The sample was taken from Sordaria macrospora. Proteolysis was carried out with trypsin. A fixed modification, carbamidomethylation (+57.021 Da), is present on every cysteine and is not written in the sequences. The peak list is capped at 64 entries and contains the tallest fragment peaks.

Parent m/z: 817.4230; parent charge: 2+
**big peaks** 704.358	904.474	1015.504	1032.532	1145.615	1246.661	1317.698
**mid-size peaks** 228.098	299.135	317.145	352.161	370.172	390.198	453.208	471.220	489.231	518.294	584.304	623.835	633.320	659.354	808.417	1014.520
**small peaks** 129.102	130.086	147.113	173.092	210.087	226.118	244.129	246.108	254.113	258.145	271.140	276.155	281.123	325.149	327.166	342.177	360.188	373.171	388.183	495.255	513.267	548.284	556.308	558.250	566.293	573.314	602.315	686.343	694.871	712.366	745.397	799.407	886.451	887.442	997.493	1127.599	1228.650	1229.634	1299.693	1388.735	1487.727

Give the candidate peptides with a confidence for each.
GSTAATIQSIADKNEK
Est. probability: 99%
Could also be: none

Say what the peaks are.
1246.661 y11
904.474 y8
1032.532 y9
1145.615 y10
1015.504 y9-NH3
1317.698 y12
704.358 y6
518.294 y4
299.135 b4-H2O
584.304 b7-H2O
228.098 b3-H2O
471.220 b6-H2O
808.417 p-H2O(2+)
633.320 y5
390.198 y3
1014.520 y9-H2O
370.172 b5-H2O
623.835 y11(2+)
317.145 b4
489.231 b6
659.354 y12(2+)
694.871 y13(2+)
1388.735 y13
388.183 b5
129.102 y1-H2O
1229.634 y11-NH3
147.113 y1
246.108 b3
244.129 int(DK)
1299.693 y12-H2O
573.314 y10(2+)
745.397 y14(2+)
173.092 int(TA)
1487.727 b15
1127.599 y10-H2O
1228.650 y11-H2O
258.145 y2-H2O
276.155 y2
887.442 y8-NH3
373.171 y3-NH3
130.086 y1-NH3
712.366 b8-H2O
686.343 y6-H2O
602.315 b7
360.188 a5

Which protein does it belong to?
SMP domain-containing protein (SMACR_03184, A0A8S9A5M4), residues 103 to 118.